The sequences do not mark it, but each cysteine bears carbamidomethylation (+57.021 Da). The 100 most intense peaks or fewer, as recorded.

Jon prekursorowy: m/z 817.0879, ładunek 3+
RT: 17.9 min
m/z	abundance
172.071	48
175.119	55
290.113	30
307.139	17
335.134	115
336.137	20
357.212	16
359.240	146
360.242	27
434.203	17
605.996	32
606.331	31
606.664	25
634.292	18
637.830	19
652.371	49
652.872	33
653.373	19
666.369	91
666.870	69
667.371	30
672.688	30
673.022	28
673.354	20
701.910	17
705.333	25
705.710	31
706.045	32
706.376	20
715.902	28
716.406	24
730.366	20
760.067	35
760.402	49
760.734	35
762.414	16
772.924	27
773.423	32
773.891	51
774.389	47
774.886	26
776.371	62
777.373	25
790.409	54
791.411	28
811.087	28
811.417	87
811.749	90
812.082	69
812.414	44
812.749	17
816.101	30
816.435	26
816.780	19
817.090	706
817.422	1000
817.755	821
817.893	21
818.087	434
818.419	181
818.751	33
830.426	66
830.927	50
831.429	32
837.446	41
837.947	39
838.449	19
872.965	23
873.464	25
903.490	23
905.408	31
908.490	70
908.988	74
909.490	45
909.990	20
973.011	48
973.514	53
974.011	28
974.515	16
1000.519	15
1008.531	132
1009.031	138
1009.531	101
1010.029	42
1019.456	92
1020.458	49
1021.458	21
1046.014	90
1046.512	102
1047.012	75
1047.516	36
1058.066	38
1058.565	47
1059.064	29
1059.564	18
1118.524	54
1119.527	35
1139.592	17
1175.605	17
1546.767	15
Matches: {"GNYVAEK(me2)ISGQK(me2)VNEAACDIAR": "fairly confident, 90%"}
Chemical formula: C104H173N31O35S
Matched intensity: 91%
Bond coverage: 16 of 21
Observed mass: 2448.242 Da
Annotation: 817.422: precursor(3+) 13C, 817.755: precursor(3+) 13C2, 817.090: precursor(3+), 818.087: precursor(3+) 13C3, 359.240: y3, 1009.031: y18(2+) 13C, 1008.531: y18(2+), 335.134: b3, 1046.512: b19(2+) 13C, 1009.531: y18(2+) 13C2, 1019.456: y9, 666.369: b12(2+), 1046.014: b19(2+), 811.749: precursor-NH3(3+) 13C, 811.417: precursor-NH3(3+), 1047.012: b19(2+) 13C2, 908.988: b17(2+) 13C, 908.490: b17(2+), 812.082: precursor-NH3(3+) 13C2, 666.870: b12(2+) 13C, 830.426: y15(2+), 776.371: y7, 175.119: y1, 790.409: b7, 1118.524: y10, 973.514: y17(2+) 13C, 773.891: y14(2+), 830.927: y15(2+) 13C, 760.402: y20(3+) 13C, 1020.458: y9 13C, 172.071: b2, 973.011: y17(2+), 1058.565: y19(2+) 13C, 774.389: y14(2+) 13C, 909.490: b17(2+) 13C2, 812.414: precursor-NH3(3+) 13C3, 1010.029: y18(2+) 13C3, 837.446: b15(2+), 837.947: b15(2+) 13C, 1058.066: y19(2+), 1047.516: b19(2+) 13C3, 760.067: y20(3+), 1119.527: y10 13C, 760.734: y20(3+) 13C2, 831.429: y15(2+) 13C2, 706.045: y19(3+) 13C, 773.423: b14(2+) 13C, 705.710: y19(3+), 905.408: y8, 667.371: b12(2+) 13C2, 1059.064: y19(2+) 13C2, 715.902: b13(2+), 791.411: b7 13C, 974.011: y17(2+) 13C2, 811.087: precursor-H2O(3+), 772.924: b14(2+), 360.242: y3 13C, 774.886: y14(2+) 13C2, 777.373: y7 13C, 705.333: y6, 873.464: b16(2+) 13C, 716.406: b13(2+) 13C, 903.490: b8, 872.965: b16(2+), 1021.458: y9 13C2, 706.376: y19(3+) 13C2, 336.137: b3 13C, 730.366: y13(2+), 909.990: b17(2+) 13C3, 637.830: y11(2+), 838.449: b15(2+) 13C2, 1059.564: y19(2+) 13C3, 307.139: a3, 1175.605: b11, 1139.592: y20(2+), 434.203: b4, 974.515: y17(2+) 13C3, 762.414: a7, 357.212: internal AEK(me2), 1546.767: y14

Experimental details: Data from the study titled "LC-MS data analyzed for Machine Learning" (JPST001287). Sample species: Mus musculus. Liver homogenized in phase-transfer surfactant, reduced (TCEP), alkylated (iodoacetamide), digested with trypsin and Lys-C, StageTip C18 desalted; optional light/heavy dimethyl labelling; nanoLC (EASY-nLC 1000, C18) with Q Exactive MS/MS. Sample conditions: strain: C57BL/6; material: liver; health: healthy adult male; extract: tryptic and Lys-C peptides; mix: light and heavy dimethyl-labelled liver digest 1:1. Proteolysis: trypsin. The instrument in this experiment was Q Exactive.